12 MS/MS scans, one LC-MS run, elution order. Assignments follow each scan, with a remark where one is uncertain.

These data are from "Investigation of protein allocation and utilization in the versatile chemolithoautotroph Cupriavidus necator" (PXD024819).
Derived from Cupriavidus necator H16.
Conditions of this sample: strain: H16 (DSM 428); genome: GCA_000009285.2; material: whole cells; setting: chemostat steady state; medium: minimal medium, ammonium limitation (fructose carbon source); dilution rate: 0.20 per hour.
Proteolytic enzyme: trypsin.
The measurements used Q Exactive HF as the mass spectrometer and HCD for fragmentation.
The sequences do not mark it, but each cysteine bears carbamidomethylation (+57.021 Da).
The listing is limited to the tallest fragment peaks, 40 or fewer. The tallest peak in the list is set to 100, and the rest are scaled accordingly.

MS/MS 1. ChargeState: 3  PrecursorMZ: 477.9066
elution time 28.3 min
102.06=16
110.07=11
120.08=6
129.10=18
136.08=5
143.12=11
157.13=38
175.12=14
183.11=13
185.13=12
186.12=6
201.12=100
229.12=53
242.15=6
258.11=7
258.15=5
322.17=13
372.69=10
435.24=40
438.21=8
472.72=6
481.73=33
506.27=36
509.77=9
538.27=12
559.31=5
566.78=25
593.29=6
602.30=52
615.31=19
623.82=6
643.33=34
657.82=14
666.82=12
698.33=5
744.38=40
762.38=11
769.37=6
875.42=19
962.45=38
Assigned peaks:
ion	m/z
y1 +R	175.12
y3 +PY	435.24
y4 +A	506.27
y5 +H	643.33
y5^2	322.17
y6 +T	744.38
y6^2	372.69
y7 +M	875.42
y7^2	438.21
y8 +S	962.45
y8^2	481.73
y9^2 +L	538.27
y10^2 +G	566.78
y11^2 +A	602.30
y12^2 +E	666.82
b2 +VE	229.12
y8-18^2	472.72
y11-18^2	593.29
y12-18^2	657.82
a2	201.12
int(AGL)	242.15
int(EAG)	258.11
int(GLS)	258.15
imm(E)	102.06
imm(H)	110.07
imm(Y)	136.08
Interpretation: VEAGLSMTHAPYR
Conf.: 99%
Error: +0.2 ppm
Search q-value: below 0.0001
Precursor neutral mass: 1430.698 Da

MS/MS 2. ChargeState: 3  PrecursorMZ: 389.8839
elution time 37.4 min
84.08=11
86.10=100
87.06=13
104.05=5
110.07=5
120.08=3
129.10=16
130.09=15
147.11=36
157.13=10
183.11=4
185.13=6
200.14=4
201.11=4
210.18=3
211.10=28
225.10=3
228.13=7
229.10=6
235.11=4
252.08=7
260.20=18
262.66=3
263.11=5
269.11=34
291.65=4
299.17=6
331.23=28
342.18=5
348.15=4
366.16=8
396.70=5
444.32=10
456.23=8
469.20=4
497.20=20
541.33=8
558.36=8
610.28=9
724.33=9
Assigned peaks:
ion	m/z
y1 +K	147.11
y2 +I	260.20
y3 +A	331.23
y4 +I	444.32
y5 +N	558.36
b2 +MH	269.11
b3 +P	366.16
b4 +M	497.20
b5 +L	610.28
b6 +N	724.33
y1-18	129.10
y1-17	130.09
y5-17	541.33
b3-18	348.15
a4	469.20
int(IA-28)	157.13
int(IA)	185.13
int(LN-28)	200.14
int(PM-28)	201.11
int(LN)	228.13
int(PM)	229.10
int(NIA)	299.17
int(PML)	342.18
int(PMLN)	456.23
imm(K-17)	84.08
imm(L/I)	86.10
imm(N)	87.06
imm(M)	104.05
imm(H)	110.07
Interpretation: MHPMLNIAIK
Conf.: 99%
Error: -0.5 ppm
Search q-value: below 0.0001
Precursor neutral mass: 1166.630 Da

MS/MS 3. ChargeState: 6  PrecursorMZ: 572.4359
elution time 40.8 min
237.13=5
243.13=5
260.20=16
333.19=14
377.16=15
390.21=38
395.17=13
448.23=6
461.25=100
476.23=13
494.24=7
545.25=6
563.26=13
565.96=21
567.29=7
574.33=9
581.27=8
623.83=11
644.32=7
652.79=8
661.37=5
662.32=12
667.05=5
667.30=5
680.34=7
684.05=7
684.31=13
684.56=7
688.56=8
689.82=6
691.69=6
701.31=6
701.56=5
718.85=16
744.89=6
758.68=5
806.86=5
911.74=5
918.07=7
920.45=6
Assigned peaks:
ion	m/z
y2 +WK	333.19
y3 +G	390.21
y4 +A	461.25
y5 +I	574.33
y6 +S	661.37
y9 +DGS	920.45
b3 +EQH	395.17
b4 +V	494.24
b5 +S	581.27
b6 +V	680.34
b3-18	377.16
b4-18	476.23
b5-18	563.26
b6-18	662.32
int(HV)	237.13
Interpretation: EQHVSVPVSHFDEDKFESGHAFDGSSIAGWK
Conf.: 90%
Error: +0.6 ppm
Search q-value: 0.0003
Precursor neutral mass: 3428.572 Da

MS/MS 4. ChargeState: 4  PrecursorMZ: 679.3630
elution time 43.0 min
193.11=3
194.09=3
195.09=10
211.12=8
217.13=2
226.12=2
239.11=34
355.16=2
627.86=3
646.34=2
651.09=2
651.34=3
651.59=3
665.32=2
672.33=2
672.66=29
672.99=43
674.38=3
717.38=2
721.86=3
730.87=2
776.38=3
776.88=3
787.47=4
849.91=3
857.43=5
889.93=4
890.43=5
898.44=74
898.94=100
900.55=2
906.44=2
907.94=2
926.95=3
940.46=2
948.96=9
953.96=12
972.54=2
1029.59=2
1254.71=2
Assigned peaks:
ion	m/z
y5	674.38
y6 +L	787.47
y7 +L	900.55
y8 +E	1029.59
y10 +PQ	1254.71
y10^2	627.86
y23^4	651.09
b14^2	730.87
b17^2 +PQE	907.94
b13-18^2	672.33
b14-18^2	721.86
b17-18^2	898.94
int(PQE)	355.16
y23^4 iso1	651.34
y23^4 iso2	651.59
Interpretation: IPNTHLVMHGSSSVPQELLEEIRK
Conf.: 60%
Precursor neutral mass: 2713.423 Da

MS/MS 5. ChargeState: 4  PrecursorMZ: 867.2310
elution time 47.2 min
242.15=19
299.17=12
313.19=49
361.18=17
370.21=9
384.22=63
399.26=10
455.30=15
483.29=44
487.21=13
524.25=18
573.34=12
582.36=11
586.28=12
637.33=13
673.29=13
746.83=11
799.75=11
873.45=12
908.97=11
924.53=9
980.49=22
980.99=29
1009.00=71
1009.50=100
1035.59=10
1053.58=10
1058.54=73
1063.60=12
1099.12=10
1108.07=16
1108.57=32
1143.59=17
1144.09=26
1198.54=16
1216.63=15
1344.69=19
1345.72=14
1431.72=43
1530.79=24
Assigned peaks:
ion	m/z
y19^2	1063.60
y20^2 +A	1099.12
b4	399.26
b19^2	980.99
Interpretation: ITALILEICGGQAGPVDDHVVNLPQRKPVSLR
Conf.: 60%
Precursor neutral mass: 3464.895 Da
Likely interfering peptide: ALQAVVGGSADVVSGAYEHTINLQAK [z=3] - b3 313.19, b4 384.22, b5 483.29, y5 573.34, b6 582.36, y8 924.53, y9 1053.58, y10 1216.63, y12 1344.69, y13 1431.72, y14 1530.79

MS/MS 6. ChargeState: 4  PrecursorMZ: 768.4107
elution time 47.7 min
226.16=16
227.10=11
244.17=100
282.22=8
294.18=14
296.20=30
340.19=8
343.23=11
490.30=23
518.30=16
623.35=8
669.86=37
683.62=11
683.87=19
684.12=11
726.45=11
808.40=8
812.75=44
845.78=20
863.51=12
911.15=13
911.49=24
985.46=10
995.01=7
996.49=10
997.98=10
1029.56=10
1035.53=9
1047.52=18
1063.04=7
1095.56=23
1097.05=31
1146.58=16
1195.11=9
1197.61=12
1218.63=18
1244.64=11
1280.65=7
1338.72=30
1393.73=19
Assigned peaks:
ion	m/z
y2 +PK	244.17
y3 +V	343.23
y7	726.45
y8 +H	863.51
y12	1338.72
y12^2	669.86
y19^2	1063.04
y22^2 +PTI	1218.63
y22^3	812.75
y23^3 +V	845.78
y25^3 +PV	911.15
y25^4	683.62
b2 +EP	227.10
b3 +I	340.19
y2-18	226.16
b5-18	518.30
b20-18^2	1095.56
int(PVV)	296.20
y25^4 iso1	683.87
y25^4 iso2	684.12
y25^3 iso1	911.49
Interpretation: EPIPVVPTIHYQMGGIPTNYHGQVVVPK
Conf.: 90%
Error: +0.9 ppm
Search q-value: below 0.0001
Precursor neutral mass: 3069.614 Da

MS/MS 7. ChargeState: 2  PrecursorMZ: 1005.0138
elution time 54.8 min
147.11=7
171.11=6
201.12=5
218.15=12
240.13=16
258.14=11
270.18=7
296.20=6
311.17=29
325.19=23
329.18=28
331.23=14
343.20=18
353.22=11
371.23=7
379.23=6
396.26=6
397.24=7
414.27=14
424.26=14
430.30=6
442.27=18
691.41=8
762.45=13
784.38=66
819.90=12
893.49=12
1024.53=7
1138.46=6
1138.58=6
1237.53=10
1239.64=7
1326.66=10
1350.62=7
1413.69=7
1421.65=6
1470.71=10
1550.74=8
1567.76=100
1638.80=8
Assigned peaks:
ion	m/z
y1 +K	147.11
y2 +A	218.15
y3 +L	331.23
y4 +V	430.30
y6 +NF	691.41
y7 +A	762.45
y8 +M	893.49
y9 +M	1024.53
y10 +N	1138.58
y12 +ST	1326.66
y13 +S	1413.69
y14 +G	1470.71
y15 +P	1567.76
y15^2	784.38
y16 +A	1638.80
y16^2	819.90
b2 +IG	171.11
b3 +V	270.18
b4 +T	371.23
b5 +A	442.27
y2-17	201.12
y15-17	1550.74
b4-18	353.22
b5-18	424.26
a5	414.27
int(GVT-18)	240.13
int(GVT)	258.14
int(GVTA)	329.18
Interpretation: IGVTAPGSSTNMMANFVLAK
Conf.: 99%
Error: +0.4 ppm
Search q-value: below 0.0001
Precursor neutral mass: 2008.013 Da

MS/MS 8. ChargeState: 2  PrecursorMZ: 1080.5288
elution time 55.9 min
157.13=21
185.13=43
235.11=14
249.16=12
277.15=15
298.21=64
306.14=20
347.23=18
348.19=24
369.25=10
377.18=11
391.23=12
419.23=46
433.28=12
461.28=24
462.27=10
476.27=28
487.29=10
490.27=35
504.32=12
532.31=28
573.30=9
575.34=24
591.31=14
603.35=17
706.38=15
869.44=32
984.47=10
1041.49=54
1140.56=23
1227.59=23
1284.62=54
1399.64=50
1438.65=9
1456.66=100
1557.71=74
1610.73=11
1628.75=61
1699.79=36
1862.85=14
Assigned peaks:
ion	m/z
y12	1557.71
b2 +AL	185.13
b3 +Y	348.19
b4 +A	419.23
b5 +A	490.27
b6 +L	603.35
a2	157.13
a4	391.23
a5	462.27
int(YAA)	306.14
Interpretation: ALYAALRM[+15.9949]QEAM[+15.9949]HRHSDK
Conf.: 45%
Precursor neutral mass: 2159.043 Da

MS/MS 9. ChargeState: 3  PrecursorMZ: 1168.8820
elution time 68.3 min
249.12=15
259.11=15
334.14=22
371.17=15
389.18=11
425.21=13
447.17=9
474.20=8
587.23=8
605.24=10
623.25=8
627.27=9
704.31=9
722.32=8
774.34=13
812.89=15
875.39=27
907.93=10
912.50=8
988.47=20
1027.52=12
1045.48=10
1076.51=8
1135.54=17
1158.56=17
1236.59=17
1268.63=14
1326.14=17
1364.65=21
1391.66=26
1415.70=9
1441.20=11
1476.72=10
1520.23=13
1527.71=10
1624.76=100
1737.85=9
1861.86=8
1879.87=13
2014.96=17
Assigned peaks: no assignments
Interpretation: none found
Precursor neutral mass: 3503.624 Da

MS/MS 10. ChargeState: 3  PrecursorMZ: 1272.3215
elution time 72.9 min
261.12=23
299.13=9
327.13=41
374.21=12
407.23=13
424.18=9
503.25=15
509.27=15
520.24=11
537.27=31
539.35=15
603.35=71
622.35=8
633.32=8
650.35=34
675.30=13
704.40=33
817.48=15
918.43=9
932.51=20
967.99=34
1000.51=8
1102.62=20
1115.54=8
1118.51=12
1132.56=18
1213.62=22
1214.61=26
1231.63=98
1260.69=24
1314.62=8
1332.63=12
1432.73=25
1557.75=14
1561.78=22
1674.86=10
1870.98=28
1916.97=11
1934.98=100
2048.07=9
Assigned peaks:
ion	m/z
y3 +M[+15.9949]IK	407.23
y5 +PV	603.35
y6 +T	704.40
y7 +I	817.48
y8 +D	932.51
y10 +GL	1102.62
y12 +GT	1260.69
y14 +GD	1432.73
y15 +E	1561.78
y16 +I	1674.86
y18 +PY	1934.98
y18^2	967.99
y19 +I	2048.07
b10	1132.56
b11 +V	1231.63
b14 +PDN	1557.75
y5-64	539.35
y18-64	1870.98
y18-18	1916.97
b9-18	1000.51
b10-17	1115.54
b11-18	1213.62
b11-17	1214.61
int(PY)	261.12
int(PDN)	327.13
int(IPY)	374.21
int(PDNP)	424.18
int(PYIE)	503.25
int(PDNPI)	537.27
int(PDNPII)	650.35
int(PYIEGD)	675.30
Interpretation: ITVNQDFSLNVPDNPIIPYIEGDGTGLDITPVM[+15.9949]IK
Conf.: 90%
Error: +1.1 ppm
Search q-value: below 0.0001
Precursor neutral mass: 3813.943 Da

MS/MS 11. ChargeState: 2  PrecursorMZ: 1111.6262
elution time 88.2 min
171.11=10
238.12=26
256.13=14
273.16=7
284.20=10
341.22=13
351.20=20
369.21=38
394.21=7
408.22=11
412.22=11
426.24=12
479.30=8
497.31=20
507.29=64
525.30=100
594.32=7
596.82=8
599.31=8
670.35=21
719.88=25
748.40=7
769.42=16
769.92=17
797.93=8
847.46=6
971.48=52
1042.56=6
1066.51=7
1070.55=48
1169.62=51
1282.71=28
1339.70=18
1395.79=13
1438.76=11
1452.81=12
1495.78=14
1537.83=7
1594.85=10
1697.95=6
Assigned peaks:
ion	m/z
y17	1697.95
b5	412.22
b6 +I	525.30
b15	1495.78
b16 +V	1594.85
b5-18	394.21
b6-18	507.29
a6	497.31
int(PGT-18)	238.12
int(PGT)	256.13
int(LLG)	284.20
int(LGIG)	341.22
int(PGTI)	369.21
int(PPNATL)	594.32
Interpretation: GVPGTIPPNATLTFEVVLLGIGG
Conf.: 60%
Precursor neutral mass: 2221.238 Da

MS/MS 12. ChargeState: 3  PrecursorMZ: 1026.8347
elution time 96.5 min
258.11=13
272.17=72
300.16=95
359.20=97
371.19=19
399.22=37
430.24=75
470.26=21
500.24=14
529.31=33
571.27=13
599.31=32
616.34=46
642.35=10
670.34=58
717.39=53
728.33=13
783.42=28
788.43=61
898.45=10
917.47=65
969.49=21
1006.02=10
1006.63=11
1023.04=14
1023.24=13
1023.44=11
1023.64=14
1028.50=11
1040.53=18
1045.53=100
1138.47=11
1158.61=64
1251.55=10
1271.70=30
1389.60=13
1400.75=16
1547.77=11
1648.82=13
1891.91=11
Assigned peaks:
ion	m/z
y2 +PR	272.17
y3 +S	359.20
y4 +A	430.24
y5 +V	529.31
y6 +S	616.34
y7 +T	717.39
y8 +A	788.43
y9 +E	917.47
y10 +Q	1045.53
y11 +L	1158.61
y12 +L	1271.70
y13 +E	1400.75
y14 +M[+15.9949]	1547.77
y15 +T	1648.82
y17 +DQ	1891.91
b3 +DAL	300.16
b4 +V	399.22
b5 +A	470.26
b6 +E	599.31
b7 +A	670.34
b8 +I	783.42
b9 +D	898.45
b10 +A	969.49
b11 +A	1040.53
y10-17	1028.50
a7	642.35
int(QE)	258.11
int(LQE)	371.19
Interpretation: DALVAEAIDAAFDQTM[+15.9949]ELLQEATSVASPR
Conf.: 99%
Error: -1.3 ppm
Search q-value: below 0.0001
Precursor neutral mass: 3077.482 Da